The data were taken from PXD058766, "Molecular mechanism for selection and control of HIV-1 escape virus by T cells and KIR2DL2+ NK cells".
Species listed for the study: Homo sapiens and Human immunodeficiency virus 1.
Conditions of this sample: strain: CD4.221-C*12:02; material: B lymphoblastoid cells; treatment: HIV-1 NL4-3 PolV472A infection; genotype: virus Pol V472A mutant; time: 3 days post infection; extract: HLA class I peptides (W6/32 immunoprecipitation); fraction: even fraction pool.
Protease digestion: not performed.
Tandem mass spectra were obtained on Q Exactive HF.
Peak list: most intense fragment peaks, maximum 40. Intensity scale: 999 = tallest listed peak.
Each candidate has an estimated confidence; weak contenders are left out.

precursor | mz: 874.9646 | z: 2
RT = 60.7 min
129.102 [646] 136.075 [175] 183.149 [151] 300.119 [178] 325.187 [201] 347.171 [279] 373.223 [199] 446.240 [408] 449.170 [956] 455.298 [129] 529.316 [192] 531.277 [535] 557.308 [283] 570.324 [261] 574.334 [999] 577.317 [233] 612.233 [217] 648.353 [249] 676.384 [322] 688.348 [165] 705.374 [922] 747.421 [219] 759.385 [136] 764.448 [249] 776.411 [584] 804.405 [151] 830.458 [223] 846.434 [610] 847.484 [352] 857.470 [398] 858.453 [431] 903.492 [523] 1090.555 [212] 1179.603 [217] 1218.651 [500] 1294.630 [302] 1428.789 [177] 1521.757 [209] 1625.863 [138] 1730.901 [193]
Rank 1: KVNIDFEPFKPINTS [almost certain, 99%]
PTMs: none | Chemical formula: C81H125N19O24 | Explained intensity: 31% | Bond coverage: 7 of 14 | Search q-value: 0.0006 | Protein's organism: Homo sapiens
What each peak is:
y5: 531.277
y8 +PFK: 903.492
y10 +FE: 1179.603
y11 +D: 1294.630
y13 +NI: 1521.757
b4: 455.298
b5 +D: 570.324
b7 +FE: 846.434
b9 +PF: 1090.555
b10 +K: 1218.651
b12 +PI: 1428.789
b3-NH3: 325.187
b14-H2O: 1625.863
PFK internal: 373.223